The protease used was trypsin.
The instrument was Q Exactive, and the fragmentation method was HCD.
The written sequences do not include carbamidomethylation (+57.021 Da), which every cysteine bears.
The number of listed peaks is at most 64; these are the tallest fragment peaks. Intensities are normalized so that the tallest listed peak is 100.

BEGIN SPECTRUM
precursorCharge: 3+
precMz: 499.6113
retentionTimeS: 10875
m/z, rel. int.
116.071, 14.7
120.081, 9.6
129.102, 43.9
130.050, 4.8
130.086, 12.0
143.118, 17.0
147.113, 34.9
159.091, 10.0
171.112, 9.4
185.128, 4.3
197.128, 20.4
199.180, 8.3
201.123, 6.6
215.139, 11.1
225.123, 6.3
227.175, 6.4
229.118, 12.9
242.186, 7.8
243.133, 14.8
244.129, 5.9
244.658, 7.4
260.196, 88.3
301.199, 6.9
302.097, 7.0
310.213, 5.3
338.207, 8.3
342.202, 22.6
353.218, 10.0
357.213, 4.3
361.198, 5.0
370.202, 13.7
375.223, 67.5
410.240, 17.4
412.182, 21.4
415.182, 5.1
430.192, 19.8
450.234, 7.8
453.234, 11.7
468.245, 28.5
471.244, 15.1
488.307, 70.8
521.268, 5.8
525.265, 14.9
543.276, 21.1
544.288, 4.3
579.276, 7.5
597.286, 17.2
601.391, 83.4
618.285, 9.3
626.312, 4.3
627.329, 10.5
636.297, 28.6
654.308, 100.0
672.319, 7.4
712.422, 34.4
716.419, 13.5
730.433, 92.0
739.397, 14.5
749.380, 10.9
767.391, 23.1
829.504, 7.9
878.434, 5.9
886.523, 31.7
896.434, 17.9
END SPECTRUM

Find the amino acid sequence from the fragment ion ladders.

Precursor: m/z 499.6113; charge: 3+; neutral mass: 1495.812 Da.

y ladder as read from the C-terminus, with water plus a proton (19.018) as the base:
y1 147.113: +128.095 = K
y2 260.196: +113.083 = L/I
y3 375.223: +115.027 = D
y4 488.307: +113.084 = L/I
y5 601.391: +113.084 = L/I
y6 730.433: +129.042 = E
Subtract the last y ion from the whole peptide (MH+): 766.39 = a stretch that the mass alone does not identify

Take a proton (1.007) as the start and read the b series from the N-terminus:
b ion 225.123: +224.116 = a stretch that the mass alone does not identify
b ion 353.218: +128.095 = K
b ion 468.245: +115.027 = D
b ion 597.286: +129.041 = E
b ion 654.308: +57.022 = G
b ion 767.391: +113.083 = L/I
b ion 896.434: +129.043 = E

So far the sequence reads {224.116}KDEGLELLDLK, with masses in place of the unread parts. L = Leu or Ile.

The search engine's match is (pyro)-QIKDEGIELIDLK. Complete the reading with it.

The gap of 224.116 is (pyro)-QI, calculated 224.116.
Total: 1495.813 Da calculated, 1495.812 Da from the precursor.

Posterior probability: 0.99
Ions assigned: 129.102 (y1-H2O) | 130.086 (y1-NH3) | 143.118 (internal GI-CO) | 147.113 (y1) | 171.112 (internal GI) | 197.128 (a2) | 199.180 (internal LI-CO) | 201.123 (internal ID-CO) | 215.139 (internal IE-CO) | 225.123 (b2) | 227.175 (internal LI) | 229.118 (internal ID) | 242.186 (y2-H2O) | 243.133 (internal IE) | 244.129 (internal KD) | 244.658 (y4 2+) | 260.196 (y2) | 301.199 (y5 2+) | 302.097 (internal DEG) | 342.202 (internal LID) | 353.218 (b3) | 357.213 (y3-H2O) | 375.223 (y3) | 415.182 (internal DEGI) | 430.192 (internal KDEG) | 450.234 (b4-H2O) | 468.245 (b4) | 471.244 (internal ELID) | 488.307 (y4) | 579.276 (b5-H2O) | 597.286 (b5) | 601.391 (y5) | 626.312 (a6) | 636.297 (b6-H2O) | 654.308 (b6) | 712.422 (y6-H2O) | 730.433 (y6) | 739.397 (a7) | 749.380 (b7-H2O) | 767.391 (b7) | 896.434 (b8)